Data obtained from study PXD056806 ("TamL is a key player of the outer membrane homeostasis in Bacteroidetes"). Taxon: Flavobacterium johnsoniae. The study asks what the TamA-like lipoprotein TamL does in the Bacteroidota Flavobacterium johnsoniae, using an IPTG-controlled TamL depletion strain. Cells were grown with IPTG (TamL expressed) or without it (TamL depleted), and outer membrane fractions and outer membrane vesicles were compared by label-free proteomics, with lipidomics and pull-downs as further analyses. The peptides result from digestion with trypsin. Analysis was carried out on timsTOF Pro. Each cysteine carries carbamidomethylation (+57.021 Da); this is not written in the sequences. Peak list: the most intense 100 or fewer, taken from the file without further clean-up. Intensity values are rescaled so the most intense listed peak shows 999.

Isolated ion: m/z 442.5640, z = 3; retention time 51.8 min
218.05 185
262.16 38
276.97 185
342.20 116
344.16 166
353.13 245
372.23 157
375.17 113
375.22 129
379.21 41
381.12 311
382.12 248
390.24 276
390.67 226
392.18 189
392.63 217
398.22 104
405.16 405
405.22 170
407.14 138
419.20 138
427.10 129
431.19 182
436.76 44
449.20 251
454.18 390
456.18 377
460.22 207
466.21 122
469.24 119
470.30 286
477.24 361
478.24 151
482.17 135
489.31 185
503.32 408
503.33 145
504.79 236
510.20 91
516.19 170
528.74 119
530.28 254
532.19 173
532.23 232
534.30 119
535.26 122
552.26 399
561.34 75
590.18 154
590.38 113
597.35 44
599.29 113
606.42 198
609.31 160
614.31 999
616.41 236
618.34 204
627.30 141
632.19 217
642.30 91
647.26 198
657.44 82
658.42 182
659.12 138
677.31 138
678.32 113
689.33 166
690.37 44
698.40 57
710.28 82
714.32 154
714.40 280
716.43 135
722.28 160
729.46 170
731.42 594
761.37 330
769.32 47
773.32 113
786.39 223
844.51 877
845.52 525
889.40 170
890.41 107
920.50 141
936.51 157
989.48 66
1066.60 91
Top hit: TCGYIDILKDK (confident)
Chemical formula: C58H96N14O19S; Theoretical neutral mass: 1324.6697 Da; Mass error: +0.4 ppm; Cleavages seen: 5 of 10; Source protein: Alpha-glycosyltransferase-like protein Glycosyltransferase family 4 (Fjoh_0338, A5FN53); Precursor neutral mass: 1324.670 Da; Stretches of unproven order: T1-Y4, K9-K11
Annotated peaks:
390.24 → y3+
503.32 → y4+
616.41 → y5+
731.42 → y6+
844.51 → y7+
482.17 → b4+
710.28 → b6+
372.23 → y3-H2O+
714.40 → y6-NH3+
454.18 → a4+
845.52 → y7+ 13C